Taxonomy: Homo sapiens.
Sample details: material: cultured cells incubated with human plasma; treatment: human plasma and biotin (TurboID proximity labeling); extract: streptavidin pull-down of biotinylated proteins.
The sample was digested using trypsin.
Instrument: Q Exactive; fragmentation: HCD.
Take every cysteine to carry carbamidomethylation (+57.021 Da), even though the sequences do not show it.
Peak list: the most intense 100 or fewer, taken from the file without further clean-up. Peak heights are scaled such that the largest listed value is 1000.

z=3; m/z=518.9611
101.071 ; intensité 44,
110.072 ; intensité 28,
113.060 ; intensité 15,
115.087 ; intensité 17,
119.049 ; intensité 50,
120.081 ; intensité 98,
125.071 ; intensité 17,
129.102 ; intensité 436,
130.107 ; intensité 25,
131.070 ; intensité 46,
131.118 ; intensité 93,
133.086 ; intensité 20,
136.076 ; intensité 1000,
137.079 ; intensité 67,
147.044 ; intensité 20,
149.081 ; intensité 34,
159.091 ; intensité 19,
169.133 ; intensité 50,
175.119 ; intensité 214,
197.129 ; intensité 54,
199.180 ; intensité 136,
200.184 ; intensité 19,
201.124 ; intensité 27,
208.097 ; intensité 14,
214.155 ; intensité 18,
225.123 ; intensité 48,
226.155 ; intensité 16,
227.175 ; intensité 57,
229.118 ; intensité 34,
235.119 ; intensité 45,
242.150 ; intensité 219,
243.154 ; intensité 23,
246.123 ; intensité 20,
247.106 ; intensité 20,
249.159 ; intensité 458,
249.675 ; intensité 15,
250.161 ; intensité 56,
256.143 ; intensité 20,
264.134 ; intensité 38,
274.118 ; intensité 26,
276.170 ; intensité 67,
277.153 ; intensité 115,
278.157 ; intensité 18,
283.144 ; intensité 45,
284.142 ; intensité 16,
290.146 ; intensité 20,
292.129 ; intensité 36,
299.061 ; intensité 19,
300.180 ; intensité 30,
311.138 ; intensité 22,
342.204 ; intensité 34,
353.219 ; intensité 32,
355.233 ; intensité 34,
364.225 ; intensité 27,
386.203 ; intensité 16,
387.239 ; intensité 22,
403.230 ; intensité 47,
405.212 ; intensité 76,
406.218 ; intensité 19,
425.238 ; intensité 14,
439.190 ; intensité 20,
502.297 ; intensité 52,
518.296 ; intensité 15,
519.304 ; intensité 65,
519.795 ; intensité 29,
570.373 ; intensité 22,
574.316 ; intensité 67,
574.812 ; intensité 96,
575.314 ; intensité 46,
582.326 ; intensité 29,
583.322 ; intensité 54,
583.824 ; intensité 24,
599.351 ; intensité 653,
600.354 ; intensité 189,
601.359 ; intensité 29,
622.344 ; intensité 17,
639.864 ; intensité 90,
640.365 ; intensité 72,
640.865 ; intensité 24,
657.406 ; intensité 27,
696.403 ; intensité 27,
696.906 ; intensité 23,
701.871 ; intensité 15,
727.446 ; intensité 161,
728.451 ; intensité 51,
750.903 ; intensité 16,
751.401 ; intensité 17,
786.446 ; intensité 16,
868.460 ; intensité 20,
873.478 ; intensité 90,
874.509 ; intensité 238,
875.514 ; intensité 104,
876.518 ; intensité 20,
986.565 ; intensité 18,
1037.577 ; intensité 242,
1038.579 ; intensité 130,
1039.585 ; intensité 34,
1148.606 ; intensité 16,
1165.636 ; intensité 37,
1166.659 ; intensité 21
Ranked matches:
1. YLLQYFKPVIDR (very strong, 99%)
Mods: none
Calculated monoisotopic mass: 1553.8606 Da
Share of listed intensity explained: 79%
Bond coverage: 11 of 11
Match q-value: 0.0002
Source protein: Endoplasmic reticulum aminopeptidase 2 (ERAP2, Q6P179)
Taxon: Homo sapiens
Stretches of unproven order: none
What each peak is: y1 175.119, y2 290.146, y3 403.230, y4 502.297, y5 599.351, y5^2 300.180, y6 727.446, y6^2 364.225, y7 874.509, y8 1037.577, y9 1165.636, y9^2 583.322, y10^2 639.864, y11^2 696.403, b2 277.153, y3-NH3 386.203, y5-NH3 582.326, y9-NH3 1148.606, y9-H2O^2 574.316, y9-NH3^2 574.812, a2 249.159, internal PV-CO 169.133, internal PV 197.129, internal LL-CO 199.180, internal ID-CO 201.124, internal LQ-CO 214.155, internal KP 226.155, internal LL 227.175, internal ID 229.118, internal LQ 242.150, internal QY-CO 264.134, internal FK 276.170, internal YF-CO 283.144, internal QY 292.129, internal YF 311.138, internal LLQ 355.233, internal LQY 405.212, internal PVID 425.238, internal LLQY 518.296, imm Q 101.071, imm F 120.081, imm Y 136.076, imm Y isotope 137.079, internal LL-CO isotope 200.184, internal LQ isotope 243.154, a2 isotope 250.161, b2 isotope 278.157, internal LQY isotope 406.218, y9-NH3^2 isotope 575.314, y9^2 isotope 583.824, y5 isotope 600.354, y5 2nd isotope 601.359, y10^2 isotope 640.365, y10^2 2nd isotope 640.865, y11^2 isotope 696.906, y6 isotope 728.451, y7 isotope 875.514, y7 2nd isotope 876.518, y8 isotope 1038.579, y8 2nd isotope 1039.585